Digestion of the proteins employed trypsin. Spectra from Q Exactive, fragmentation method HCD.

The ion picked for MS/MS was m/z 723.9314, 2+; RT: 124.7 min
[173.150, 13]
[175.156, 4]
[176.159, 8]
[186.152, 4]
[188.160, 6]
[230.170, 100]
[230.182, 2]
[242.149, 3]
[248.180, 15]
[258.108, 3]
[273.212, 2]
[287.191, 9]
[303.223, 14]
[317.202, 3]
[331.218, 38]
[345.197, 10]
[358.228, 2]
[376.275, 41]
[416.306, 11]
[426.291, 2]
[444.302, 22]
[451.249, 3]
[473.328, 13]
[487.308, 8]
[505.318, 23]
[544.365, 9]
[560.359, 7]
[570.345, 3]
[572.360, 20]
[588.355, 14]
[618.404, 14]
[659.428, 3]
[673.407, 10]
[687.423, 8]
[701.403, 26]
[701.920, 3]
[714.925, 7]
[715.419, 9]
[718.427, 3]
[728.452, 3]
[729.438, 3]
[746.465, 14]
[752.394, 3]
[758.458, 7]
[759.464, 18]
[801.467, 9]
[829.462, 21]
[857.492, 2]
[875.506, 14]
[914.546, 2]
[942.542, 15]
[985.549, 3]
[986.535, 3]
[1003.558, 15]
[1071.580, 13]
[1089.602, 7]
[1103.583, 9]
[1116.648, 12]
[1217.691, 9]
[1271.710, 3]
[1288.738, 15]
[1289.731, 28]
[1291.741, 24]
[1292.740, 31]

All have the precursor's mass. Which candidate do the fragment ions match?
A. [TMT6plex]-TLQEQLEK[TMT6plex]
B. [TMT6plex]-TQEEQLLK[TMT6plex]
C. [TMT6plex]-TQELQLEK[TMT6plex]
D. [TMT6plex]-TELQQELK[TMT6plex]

[TMT6plex]-TLQEQLEK[TMT6plex], option A.

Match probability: 0.99
Peaks accounted for:
- 230.170: intact tag
- 242.149: internal LQ
- 258.108: internal QE
- 303.223: a1
- 331.218: b1
- 376.275: y1
- 416.306: a2
- 426.291: b2-18
- 444.302: b2
- 487.308: y2-18
- 505.318: y2
- 544.365: a3
- 572.360: b3
- 618.404: y3
- 673.407: a4
- 701.403: b4
- 714.925: p-18(2+)
- 715.419: p-17(2+)
- 728.452: y4-18
- 729.438: y4-17
- 746.465: y4
- 801.467: a5
- 829.462: b5
- 857.492: y5-18
- 875.506: y5
- 914.546: a6
- 942.542: b6
- 985.549: y6-18
- 986.535: y6-17
- 1003.558: y6
- 1071.580: b7
- 1116.648: y7
Probably mixed in: [TMT6plex]-SGLTVPTSPK[TMT6plex], charge 2, m/z 722.94; its peaks: y2 473.328, y3 560.359, b4 588.355, b5 687.423, y5 758.458